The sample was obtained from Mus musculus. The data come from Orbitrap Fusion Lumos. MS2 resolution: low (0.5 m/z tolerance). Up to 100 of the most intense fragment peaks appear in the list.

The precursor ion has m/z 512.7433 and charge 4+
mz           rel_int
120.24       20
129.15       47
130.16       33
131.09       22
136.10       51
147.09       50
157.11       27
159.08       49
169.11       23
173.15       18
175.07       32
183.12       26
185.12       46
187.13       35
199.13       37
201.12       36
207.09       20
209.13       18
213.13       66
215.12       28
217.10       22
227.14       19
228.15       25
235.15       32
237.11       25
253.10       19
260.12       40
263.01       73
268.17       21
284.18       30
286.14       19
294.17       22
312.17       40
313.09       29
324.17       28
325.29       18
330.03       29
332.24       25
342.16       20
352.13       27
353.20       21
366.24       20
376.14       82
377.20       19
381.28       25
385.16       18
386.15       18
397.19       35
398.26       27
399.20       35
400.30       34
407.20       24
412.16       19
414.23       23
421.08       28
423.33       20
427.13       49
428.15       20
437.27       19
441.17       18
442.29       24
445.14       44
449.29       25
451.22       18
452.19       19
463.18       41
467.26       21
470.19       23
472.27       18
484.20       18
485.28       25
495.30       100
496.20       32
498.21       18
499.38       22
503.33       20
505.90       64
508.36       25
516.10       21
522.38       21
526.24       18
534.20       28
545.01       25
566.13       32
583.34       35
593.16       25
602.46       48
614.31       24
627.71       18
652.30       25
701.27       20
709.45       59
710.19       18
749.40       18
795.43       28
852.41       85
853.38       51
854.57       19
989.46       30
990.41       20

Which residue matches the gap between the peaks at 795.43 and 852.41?
For a gap of 56.98, the match is glycine (G), with residue mass 57.02.

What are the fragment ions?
{"y1 +K": 147.09, "y2 +L": 260.12, "y3 +H": 397.19, "y3++": 199.13, "y4 +W": 583.34, "y6 +PD": 795.43, "y7 +G": 852.41, "y8 +H": 989.46, "y8++": 495.30, "y9++ +V": 545.01, "y10++ +D": 602.46, "y11++ +V": 652.30, "y12++ +D": 709.45, "y13+++ +P": 505.90, "b2 +M(+15.99)D": 263.01, "b3 +I": 376.14, "b4 +S": 463.18, "b5 +A": 534.20, "b4-H2O": 445.14, "a2": 235.15, "immonium W": 159.08, "b3 M+1": 377.20, "y7 M+1": 853.38, "y8 M+1": 990.41}

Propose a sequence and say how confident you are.
M(+15.99)DISAPDVDVHGPDWHLK
Confidence: almost certain, 99%
Other contenders: none found

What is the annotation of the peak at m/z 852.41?
m/z 852.41 corresponds to y7, i.e. the last 7 residues (GPDWHLK), charge 1+.

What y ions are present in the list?
y1, y2, y3, y4, y6, y7, y8, y9, y10, y11, y12 and y13.

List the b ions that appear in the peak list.
b2, b3, b4 and b5.